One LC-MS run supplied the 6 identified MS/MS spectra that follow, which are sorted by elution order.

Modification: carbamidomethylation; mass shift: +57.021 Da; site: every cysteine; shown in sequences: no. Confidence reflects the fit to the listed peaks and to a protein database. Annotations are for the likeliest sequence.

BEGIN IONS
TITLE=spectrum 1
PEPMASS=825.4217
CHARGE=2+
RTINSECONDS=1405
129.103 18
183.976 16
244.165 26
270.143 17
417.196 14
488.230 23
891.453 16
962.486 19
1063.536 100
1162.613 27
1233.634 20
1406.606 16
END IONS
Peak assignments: 891.453 y8, 962.486 y9 +A, 1063.536 y10 +T, 1162.613 y11 +V, 1233.634 y12 +A, 417.196 b4, 488.230 b5 +A, 129.103 y1-H2O, 270.143 b3-H2O
Best hit: SSIEAVTAEDSVSARK
Probability: 0.90
Precursor mass error: +1.2 ppm
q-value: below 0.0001

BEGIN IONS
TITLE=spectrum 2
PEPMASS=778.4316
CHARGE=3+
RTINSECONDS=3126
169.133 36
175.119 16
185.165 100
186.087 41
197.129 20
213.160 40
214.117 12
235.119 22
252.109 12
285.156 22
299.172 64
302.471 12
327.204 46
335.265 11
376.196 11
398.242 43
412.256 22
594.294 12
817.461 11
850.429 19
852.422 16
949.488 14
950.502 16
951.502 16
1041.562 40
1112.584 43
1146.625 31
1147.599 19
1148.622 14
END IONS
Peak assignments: 175.119 y1 +R, 376.196 y3 +NS, 817.461 y7, 1112.584 y10 +ASH, 213.160 b2 +IV, 327.204 b3 +N, 398.242 b4 +A, 185.165 a2, 186.087 int(NA), 235.119 int(PH), 285.156 int(VNA), 299.172 int(NAL), 412.256 int(NALL)
Best hit: IVNALLYSPHLASHQTLVNSR
Probability: 0.90
Precursor mass error: +3.3 ppm
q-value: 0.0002

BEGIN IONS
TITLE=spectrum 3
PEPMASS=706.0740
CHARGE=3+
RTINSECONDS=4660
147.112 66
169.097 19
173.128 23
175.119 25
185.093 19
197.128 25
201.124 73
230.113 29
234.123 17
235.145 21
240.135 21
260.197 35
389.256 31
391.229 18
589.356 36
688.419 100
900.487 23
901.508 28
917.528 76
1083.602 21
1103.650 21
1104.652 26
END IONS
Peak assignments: 147.112 y1 +K, 260.197 y2 +L, 589.356 y5 +TEV, 688.419 y6 +V, 917.528 y8 +TQ, 1103.650 y10 +SV, 389.256 b3 +KFL, 900.487 b10, 235.145 b4-NH3 2+, 1083.602 b12-NH3, 169.097 int(PA), 173.128 int(LS-CO), 201.124 int(LS), 230.113 int(TQ), 240.135 int(PAA), 1104.652 y10 M+1
Best hit: KFLPAAGSAGLSVTQVTEVLK
Probability: 0.90
Precursor mass error: +2.9 ppm
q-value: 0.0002

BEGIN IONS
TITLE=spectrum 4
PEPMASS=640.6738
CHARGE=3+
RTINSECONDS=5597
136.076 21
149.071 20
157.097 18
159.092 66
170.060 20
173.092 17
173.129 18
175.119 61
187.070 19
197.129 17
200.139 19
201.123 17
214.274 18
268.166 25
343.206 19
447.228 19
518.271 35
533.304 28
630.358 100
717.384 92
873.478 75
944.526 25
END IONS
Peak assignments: 175.119 y1 +R, 533.304 y5, 630.358 y6 +P, 717.384 y7 +S, 873.478 y9 +GV, 173.092 b2 +AT, 343.206 y3-H2O, 268.166 b3-H2O, 157.097 int(GV), 173.129 int(TV-CO), 201.123 int(TV), 136.076 imm(Y)
Best hit: ATIYDVAELAGVSPATVSR
Probability: 0.90
Precursor mass error: -0.2 ppm
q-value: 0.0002

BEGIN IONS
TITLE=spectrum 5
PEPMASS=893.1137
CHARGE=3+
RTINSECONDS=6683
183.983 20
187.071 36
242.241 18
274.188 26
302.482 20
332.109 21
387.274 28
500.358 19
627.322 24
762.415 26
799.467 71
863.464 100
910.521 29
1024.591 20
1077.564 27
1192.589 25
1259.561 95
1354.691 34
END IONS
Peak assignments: 274.188 y2 +VR, 387.274 y3 +L, 500.358 y4 +L, 762.415 y6 +M(+15.99)D, 863.464 y7 +T, 1077.564 y9 +DV, 1192.589 y10 +D, 910.521 b8, 1354.691 b12, 799.467 y7-CH4SO, 332.109 int(TDD)
Best hit: FGPPIRLEITDDMDDVTM(+15.99)DLLVR
Probability: 0.90
Precursor mass error: +2.0 ppm
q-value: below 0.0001

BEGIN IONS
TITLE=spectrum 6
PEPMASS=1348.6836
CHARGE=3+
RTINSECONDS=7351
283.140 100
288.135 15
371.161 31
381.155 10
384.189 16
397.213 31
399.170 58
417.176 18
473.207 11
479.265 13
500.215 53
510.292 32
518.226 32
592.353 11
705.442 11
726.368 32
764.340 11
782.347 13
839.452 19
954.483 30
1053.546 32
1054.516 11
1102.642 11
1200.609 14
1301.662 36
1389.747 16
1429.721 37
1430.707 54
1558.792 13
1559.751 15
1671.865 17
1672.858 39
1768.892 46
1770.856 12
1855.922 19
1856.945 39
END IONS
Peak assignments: 397.213 y3 +YSK, 510.292 y4 +L, 726.368 y6 +TD, 839.452 y7 +L, 954.483 y8 +D, 1053.546 y9 +V, 1200.609 y10 +F, 1301.662 y11 +T, 1429.721 y13 +GA, 1558.792 y14 +E, 1671.865 y15 +L, 1768.892 y16 +P, 1855.922 y17 +S, 417.176 b3 +ETW, 518.226 b4 +T, 399.170 b3-H2O, 500.215 b4-H2O, 782.347 b7-H2O, 1770.856 b16-H2O, 283.140 int(PGQ), 288.135 int(TW), 384.189 int(TPGQ), 479.265 int(PGQPV)
Best hit: ETWTPGQPVLISDHINLTADSPLEGATFVDLTDLYSK
Probability: 0.90
Precursor mass error: +5.9 ppm
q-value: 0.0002

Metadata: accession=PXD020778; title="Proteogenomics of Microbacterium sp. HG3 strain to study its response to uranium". The sample is from Microbacterium sp. Conditions of this sample: strain: HG3. Peptides were produced with trypsin as the protease. Analysis was carried out on Q Exactive HF.